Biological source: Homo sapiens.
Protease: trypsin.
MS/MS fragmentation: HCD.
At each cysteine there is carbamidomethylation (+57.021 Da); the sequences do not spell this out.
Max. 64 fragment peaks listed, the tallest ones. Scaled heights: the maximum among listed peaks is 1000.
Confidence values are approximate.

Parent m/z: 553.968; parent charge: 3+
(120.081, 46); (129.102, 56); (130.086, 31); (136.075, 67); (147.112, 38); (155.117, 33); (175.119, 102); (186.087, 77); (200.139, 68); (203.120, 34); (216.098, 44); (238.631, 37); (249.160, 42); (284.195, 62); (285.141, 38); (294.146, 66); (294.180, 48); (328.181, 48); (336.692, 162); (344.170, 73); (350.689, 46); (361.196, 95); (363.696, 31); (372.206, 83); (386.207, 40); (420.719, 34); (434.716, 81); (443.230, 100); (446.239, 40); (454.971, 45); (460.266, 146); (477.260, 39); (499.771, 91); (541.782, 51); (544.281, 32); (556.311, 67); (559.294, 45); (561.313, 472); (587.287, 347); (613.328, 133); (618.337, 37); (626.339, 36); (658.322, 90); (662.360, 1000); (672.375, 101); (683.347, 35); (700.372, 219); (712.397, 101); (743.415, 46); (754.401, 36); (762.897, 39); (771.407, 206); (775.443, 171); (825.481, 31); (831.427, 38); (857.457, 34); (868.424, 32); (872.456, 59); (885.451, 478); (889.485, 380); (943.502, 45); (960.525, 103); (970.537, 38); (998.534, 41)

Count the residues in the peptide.
14 residues.

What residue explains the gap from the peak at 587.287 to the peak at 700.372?
Spacing 113.085 -> leucine or isoleucine (L/I), residue mass 113.084.

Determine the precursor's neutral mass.
It is 1658.882 Da, since (m/z − 1.00728) × 3 gives that value.

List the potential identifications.
SQRSQIANITTVWR
Match confidence: 0.99

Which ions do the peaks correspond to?
y1 (175.12) | internal AN (186.09) | b2 (216.10) | b5-H2O²⁺ (285.14) | b5²⁺ (294.15) | y2-NH3 (344.17) | b6²⁺ (350.69) | y2 (361.20) | b7²⁺ (386.21) | b8-NH3²⁺ (434.72) | b8²⁺ (443.23) | y3 (460.27) | b9²⁺ (499.77) | b10-NH3²⁺ (541.78) | y4-NH3 (544.28) | a5 (559.29) | y4 (561.31) | b5 (587.29) | y5 (662.36) | a6 (672.38) | b6-NH3 (683.35) | b6 (700.37) | a7 (743.42) | b7 (771.41) | y6 (775.44) | a8 (857.46) | b8-NH3 (868.42) | y7-NH3 (872.46) | b8 (885.45) | y7 (889.49) | y8-NH3 (943.50) | y8 (960.53) | a9 (970.54) | b9 (998.53)

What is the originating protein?
MORC family CW-type zinc finger protein 1 (MORC1, Q86VD1), residues 670 to 683.

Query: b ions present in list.
b2, b5, b6, b7, b8 and b9.

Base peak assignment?
The peak at m/z 662.360 is y5: the last 5 residues (TTVWR), charge 1+.